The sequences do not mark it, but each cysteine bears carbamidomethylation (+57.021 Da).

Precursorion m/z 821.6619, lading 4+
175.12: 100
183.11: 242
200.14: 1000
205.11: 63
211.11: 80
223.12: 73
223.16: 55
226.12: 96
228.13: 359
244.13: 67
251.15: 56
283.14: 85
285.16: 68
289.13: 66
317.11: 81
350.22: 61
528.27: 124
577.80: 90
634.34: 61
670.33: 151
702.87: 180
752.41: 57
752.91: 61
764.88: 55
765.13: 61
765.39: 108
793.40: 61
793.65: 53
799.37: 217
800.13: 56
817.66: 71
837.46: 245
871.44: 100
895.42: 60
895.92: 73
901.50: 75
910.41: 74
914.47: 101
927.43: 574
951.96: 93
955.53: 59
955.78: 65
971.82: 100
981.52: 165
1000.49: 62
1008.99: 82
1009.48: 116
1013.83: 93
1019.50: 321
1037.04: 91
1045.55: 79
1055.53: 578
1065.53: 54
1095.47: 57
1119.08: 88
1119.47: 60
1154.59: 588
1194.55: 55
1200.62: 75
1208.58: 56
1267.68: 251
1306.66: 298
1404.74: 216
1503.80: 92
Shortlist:
1) NLGSGDKPDYFQCKAVVHIVKQENAFYR: very strong
Mods: only the fixed ones
Molecular formula: C147H223N41O43S
Mass error: -1.8 ppm
Share of listed intensity explained: 82%
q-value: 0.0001
Observed mass: 3282.618 Da
Residues the ladder does not order: N1-L2, S4-K7, P8-D9, A15-V16, N24-Y27
Fragment annotation: y1+ 175.12, a2+ 200.14, b2-NH3+ 211.11, internal HI-CO 223.16, b2+ 228.13, internal DK 244.13, internal HI 251.15, b3+ 285.16, internal CK 289.13, internal GSGD 317.11, internal VHI 350.22, y8++ 528.27, y9++ 577.80, y10++ 634.34, y5+ 670.33, y11++ 702.87, y12++ 752.41, y12++ 13C 752.91, y26++++ 764.88, y26++++ 13C 765.13, y26++++ 13C2 765.39, y6+ 799.37, y14++ 837.46, y21+++ 871.44, y15++ 901.50, y7-NH3+ 910.41, y7+ 927.43, y16++ 981.52, y25+++ 1000.49, b18++ 1008.99, b18++ 13C 1009.48, y26+++ 1019.50, y17-NH3++ 1037.04, y17++ 1045.55, y8+ 1055.53, b19++ 1065.53, y18++ 1119.08, y9+ 1154.59, b11+ 1194.55, y19++ 1200.62, y10+ 1267.68, y21++ 1306.66, y11+ 1404.74, y12+ 1503.80

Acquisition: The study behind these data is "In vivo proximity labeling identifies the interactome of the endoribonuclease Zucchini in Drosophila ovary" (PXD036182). Taxon: Drosophila melanogaster. Sample details: material: ovary; genotype: transgenic Zucchini-TurboID; treatment: bait: Zucchini-TurboID; extract: streptavidin-enriched biotinylated peptides. Digestion: trypsin. Instrument: Orbitrap Eclipse, HCD.